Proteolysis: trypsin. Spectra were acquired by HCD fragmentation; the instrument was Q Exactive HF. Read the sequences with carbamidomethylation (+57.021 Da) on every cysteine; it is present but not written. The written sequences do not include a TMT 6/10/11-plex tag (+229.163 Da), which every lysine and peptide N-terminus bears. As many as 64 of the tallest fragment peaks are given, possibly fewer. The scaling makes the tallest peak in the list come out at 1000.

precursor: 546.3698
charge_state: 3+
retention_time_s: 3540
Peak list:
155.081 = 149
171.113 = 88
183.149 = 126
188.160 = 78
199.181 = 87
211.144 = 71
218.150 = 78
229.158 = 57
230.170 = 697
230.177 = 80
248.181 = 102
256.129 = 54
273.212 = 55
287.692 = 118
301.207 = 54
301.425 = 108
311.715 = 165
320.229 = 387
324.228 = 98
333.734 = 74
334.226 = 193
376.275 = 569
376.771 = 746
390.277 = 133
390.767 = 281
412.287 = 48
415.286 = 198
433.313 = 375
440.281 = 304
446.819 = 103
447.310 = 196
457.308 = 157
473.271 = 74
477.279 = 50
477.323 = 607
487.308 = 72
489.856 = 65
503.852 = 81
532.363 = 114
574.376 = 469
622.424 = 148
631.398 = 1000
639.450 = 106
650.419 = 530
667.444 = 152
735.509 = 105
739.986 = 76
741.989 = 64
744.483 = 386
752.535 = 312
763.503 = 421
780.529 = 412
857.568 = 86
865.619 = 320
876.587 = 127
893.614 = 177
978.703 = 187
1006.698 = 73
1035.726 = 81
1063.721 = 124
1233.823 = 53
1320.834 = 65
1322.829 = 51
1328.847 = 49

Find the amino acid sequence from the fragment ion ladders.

From precursor m/z 546.3698 and charge 3+, the neutral mass comes to 1636.088 Da.

y series, C-terminal residue first, counted from water plus a proton (19.018):
y1 376.275: +357.257 = K(+229.16)
y2 477.323: +101.048 = T
y3 574.376: +97.053 = P
y4 631.398: +57.022 = G
y5 744.483: +113.085 = L/I
y6 857.568: +113.085 = L/I
Difference between MH+ and the last y ion: 779.53 = an unassigned stretch

b series | from N-terminus | start H+ (1.007):
b1 301.207: +300.200 = A with the terminal +229.16
b2 457.308: +156.101 = R
b4 667.444: +210.136 = a gap, perhaps L/I + P
b5 780.529: +113.085 = L/I
b6 893.614: +113.085 = L/I
b7 1006.698: +113.084 = L/I
b8 1063.721: +57.023 = G
Step from the last b ion to MH+ less water: 555.36 = an unassigned stretch

The steps fix AR[gap 210.136]LLLGPTK, where a mass stands for residues that they leave open. Mass does not tell L from I, so L stands for either.

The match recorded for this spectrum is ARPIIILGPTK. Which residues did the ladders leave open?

Gap 210.136 -> PI (210.137)
Total: 1636.081 Da calculated, 1636.088 Da from the precursor.

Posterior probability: 99%
Peaks accounted for: int. GP 155.081, int. LG 171.113, int. PI-CO 183.149, int. PI 211.144, b2++ 229.158, tag ion 230.170, int. GPT 256.129, a1 273.212, y3++ 287.692, b1 301.207, int. PII 324.228, b4++ 334.226, y1 376.275, b5++ 390.767, b2-NH3 440.281, b6++ 447.310, b2 457.308, y2 477.323, b7++ 503.852, b8++ 532.363, y3 574.376, y4 631.398, a4 639.450, b4-NH3 650.419, b4 667.444, y5 744.483, a5 752.535, b5-NH3 763.503, b5 780.529, y6 857.568, a6 865.619, b6-NH3 876.587, b6 893.614, a7 978.703, b7 1006.698, a8 1035.726, b8 1063.721